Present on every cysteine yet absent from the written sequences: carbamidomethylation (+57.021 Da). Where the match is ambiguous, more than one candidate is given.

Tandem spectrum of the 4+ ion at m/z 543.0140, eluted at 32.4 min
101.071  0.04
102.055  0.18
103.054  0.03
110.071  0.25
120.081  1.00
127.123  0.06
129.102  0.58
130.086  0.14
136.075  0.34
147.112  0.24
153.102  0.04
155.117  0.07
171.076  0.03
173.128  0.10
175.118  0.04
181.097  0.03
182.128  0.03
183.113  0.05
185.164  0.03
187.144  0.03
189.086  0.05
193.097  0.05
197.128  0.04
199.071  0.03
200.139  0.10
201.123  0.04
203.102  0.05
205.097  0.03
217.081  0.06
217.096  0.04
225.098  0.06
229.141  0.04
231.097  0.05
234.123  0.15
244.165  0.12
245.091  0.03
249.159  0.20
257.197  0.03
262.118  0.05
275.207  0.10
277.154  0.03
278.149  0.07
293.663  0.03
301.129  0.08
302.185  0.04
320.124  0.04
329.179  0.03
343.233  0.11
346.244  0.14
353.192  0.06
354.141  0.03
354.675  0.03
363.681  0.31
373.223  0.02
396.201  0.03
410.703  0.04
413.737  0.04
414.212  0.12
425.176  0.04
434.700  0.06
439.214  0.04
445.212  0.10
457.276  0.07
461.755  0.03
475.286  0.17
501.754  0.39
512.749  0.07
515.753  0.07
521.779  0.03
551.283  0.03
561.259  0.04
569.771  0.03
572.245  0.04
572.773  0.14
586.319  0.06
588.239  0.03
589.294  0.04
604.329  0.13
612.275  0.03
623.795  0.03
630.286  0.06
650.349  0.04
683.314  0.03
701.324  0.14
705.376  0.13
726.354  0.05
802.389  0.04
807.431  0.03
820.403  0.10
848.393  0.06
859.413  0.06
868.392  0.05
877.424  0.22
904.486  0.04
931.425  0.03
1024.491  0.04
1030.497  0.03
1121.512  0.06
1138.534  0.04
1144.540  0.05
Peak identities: no assignments
Proposed peptides: unassigned
Neutral mass: 2168.027 Da

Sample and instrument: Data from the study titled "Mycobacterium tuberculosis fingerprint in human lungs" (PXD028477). Organisms in this study: Homo sapiens and Mycobacterium tuberculosis H37Rv. Conditions of this sample: material: exhaled breath condensate; extract: total protein, trypsin digest. Enzymatic digestion was performed using trypsin. The mass spectrometer used for acquisition was Q Exactive HF-X.